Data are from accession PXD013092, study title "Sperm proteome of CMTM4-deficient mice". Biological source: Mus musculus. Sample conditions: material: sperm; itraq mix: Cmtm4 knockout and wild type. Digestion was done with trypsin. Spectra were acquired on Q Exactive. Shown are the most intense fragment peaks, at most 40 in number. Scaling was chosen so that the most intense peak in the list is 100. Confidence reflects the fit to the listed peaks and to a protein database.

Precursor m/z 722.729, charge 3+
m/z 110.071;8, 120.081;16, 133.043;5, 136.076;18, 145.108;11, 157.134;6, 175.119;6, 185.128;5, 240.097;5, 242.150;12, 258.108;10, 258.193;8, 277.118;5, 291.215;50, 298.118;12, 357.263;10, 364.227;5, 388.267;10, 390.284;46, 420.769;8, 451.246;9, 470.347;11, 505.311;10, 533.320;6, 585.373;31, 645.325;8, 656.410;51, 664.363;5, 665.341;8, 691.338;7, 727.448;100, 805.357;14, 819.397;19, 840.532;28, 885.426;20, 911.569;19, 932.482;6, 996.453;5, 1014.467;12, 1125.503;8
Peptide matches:
  [iTRAQ4plex]-LVLDAALALQEYGC[Carbamidomethyl]DVK[iTRAQ4plex]: firm, 99%
Modifications: an iTRAQ 4-plex tag on the N-terminus, carbamidomethylation on C14 and an iTRAQ 4-plex tag on K17
Chemical formula: C91[13C]6H160N22[15N]2O29S
Theoretical neutral mass: 2165.1646 Da
Share of listed intensity explained: 77%
Bonds covered: 14 of 16
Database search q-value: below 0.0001
Protein match: Alpha-1,3/1,6-mannosyltransferase ALG2 (Alg2, Q9DBE8)
Protein positions: 32-48
Order not fixed by the main ion series: L9-Q10, Y12-G13
Ion assignments:
m/z 110.071;8 (?), 120.081;16 (?), 133.043;5 (immonium C(cam)), 136.076;18 (immonium Y), 145.108;11 (tag ion), 157.134;6 (internal AL-CO), 175.119;6 (?), 185.128;5 (internal AL), 240.097;5 (internal QE-H2O), 242.150;12 (internal LQ), 258.108;10 (internal QE), 258.193;8 (b1), 277.118;5 (?), 291.215;50 (y1), 298.118;12 (?), 357.263;10 (b2), 364.227;5 (?), 388.267;10 (?), 390.284;46 (y2), 420.769;8 (?), 451.246;9 (?), 470.347;11 (b3), 505.311;10 (y3), 533.320;6 (?), 585.373;31 (b4), 645.325;8 (?), 656.410;51 (b5), 664.363;5 (?), 665.341;8 (y4), 691.338;7 (?), 727.448;100 (b6), 805.357;14 (?), 819.397;19 (?), 840.532;28 (b7), 885.426;20 (y6), 911.569;19 (b8), 932.482;6 (?), 996.453;5 (y7-H2O), 1014.467;12 (y7), 1125.503;8 (y8-NH3)